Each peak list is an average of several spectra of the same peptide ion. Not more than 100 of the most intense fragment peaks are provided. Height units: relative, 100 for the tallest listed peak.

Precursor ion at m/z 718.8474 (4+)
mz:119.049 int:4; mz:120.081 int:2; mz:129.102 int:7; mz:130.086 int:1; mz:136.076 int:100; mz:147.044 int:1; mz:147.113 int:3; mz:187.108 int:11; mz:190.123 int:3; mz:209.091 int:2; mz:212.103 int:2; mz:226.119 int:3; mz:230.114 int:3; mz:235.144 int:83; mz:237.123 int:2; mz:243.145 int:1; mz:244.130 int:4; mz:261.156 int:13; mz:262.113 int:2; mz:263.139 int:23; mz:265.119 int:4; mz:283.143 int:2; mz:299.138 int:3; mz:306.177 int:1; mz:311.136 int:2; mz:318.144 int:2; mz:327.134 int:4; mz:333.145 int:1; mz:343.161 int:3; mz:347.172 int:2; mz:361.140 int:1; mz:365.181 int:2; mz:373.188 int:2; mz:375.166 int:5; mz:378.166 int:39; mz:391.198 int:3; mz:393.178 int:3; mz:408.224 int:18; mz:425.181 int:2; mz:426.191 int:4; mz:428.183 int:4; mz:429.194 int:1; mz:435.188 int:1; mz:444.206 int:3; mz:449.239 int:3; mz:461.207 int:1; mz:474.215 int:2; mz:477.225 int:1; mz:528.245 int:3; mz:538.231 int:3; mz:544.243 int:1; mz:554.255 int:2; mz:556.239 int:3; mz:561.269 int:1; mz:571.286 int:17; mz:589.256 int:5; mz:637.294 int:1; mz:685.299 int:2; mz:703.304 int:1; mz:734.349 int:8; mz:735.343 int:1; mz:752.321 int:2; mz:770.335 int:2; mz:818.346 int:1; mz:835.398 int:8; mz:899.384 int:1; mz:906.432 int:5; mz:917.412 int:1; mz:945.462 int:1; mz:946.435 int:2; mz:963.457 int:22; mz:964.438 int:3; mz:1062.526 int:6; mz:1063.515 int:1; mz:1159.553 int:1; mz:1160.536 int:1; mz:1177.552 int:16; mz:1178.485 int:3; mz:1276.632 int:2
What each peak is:
ion	m/z
y(1) +K	147.113
y(2) +N	261.156
y(3) +F	408.224
y(4) +Y	571.286
y(5) +Y	734.349
y(6) +T	835.398
y(7) +A	906.432
y(8) +G	963.457
y(9) +V	1062.526
y(10) +D	1177.552
y(21)^4+	637.294
y(1)-H2O	129.102
y(1)-NH3	130.086
y(2)-H2O	243.145
y(2)-NH3	244.130
y(3)-NH3	391.198
y(4)-NH3	554.255
y(8)-NH3	946.435
y(10)-NH3	1160.536
b(6)-NH3	703.304
internal GAT-H2O	212.103
internal GAT	230.114
internal YV-CO	235.144
internal TY-CO	237.123
internal YV	263.139
internal TY	265.119
internal YF-CO	283.143
internal YY-CO	299.138
internal YF	311.136
internal YY	327.134
internal DVGA	343.161
internal YVD	378.166
internal GATY	393.178
internal YFN	425.181
internal TYY	428.183
immonium F	120.081
immonium Y	136.076
internal TYY isotope	429.194
y(5) isotope	735.343
y(9) isotope	1063.515
Top candidate: LGRN(+0.98)YDDEDILKYVDVGATYYFNK
Certainty: firm, 98%
Runners-up: none in contention
PTMs: deamidation on N4 | Chemical formula: C131H190N30O43 | Bonds covered: 11 of 23

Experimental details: Species of origin: Escherichia coli. Fragmentation by HCD.